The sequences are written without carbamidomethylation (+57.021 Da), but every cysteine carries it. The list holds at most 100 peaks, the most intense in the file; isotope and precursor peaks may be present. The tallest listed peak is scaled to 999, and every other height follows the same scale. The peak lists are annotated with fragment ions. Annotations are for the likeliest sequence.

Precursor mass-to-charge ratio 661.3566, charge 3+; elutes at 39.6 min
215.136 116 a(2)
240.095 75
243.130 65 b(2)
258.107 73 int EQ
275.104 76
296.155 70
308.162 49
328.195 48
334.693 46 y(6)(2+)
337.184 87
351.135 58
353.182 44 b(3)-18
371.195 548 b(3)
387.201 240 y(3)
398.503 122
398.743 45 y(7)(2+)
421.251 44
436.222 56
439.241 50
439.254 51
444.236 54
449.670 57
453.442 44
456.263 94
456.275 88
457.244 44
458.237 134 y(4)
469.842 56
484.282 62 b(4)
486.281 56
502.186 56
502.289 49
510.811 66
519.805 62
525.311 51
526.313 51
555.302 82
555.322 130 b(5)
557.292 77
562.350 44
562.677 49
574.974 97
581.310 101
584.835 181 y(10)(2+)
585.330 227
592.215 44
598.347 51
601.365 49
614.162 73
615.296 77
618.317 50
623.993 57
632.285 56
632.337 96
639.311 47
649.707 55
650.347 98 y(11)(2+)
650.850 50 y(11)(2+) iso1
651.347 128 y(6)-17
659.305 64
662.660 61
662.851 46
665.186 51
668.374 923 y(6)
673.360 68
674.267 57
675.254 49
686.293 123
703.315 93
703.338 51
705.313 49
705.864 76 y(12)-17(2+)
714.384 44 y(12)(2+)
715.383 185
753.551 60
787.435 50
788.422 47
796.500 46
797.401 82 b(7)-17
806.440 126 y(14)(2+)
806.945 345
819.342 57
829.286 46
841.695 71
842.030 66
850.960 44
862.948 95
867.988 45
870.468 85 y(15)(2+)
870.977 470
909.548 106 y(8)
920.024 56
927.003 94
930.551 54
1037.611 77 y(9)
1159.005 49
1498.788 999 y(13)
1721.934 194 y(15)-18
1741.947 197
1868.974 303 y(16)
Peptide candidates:
  IEQLAQMMQLKPIAPDR (99%)
Modifications: none
Chemical formula: C86H148N24O25S2
Monoisotopic mass: 1981.0489 Da
From protein: Cell division protein FtsL (ftsL, A0A0H3CB25)
Location: 76-92
Organism: Caulobacter vibrioides
Residues whose order the peaks leave open: P12-I13, P15-R17

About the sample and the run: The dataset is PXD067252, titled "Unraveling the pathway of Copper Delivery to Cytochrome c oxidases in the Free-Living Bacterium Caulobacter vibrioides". The sample analysed here came from Caulobacter vibrioides NA1000. Experimental condition: strain: NA1000; material: whole cells. Proteins were proteolysed with trypsin. The instrument in this experiment was timsTOF Pro.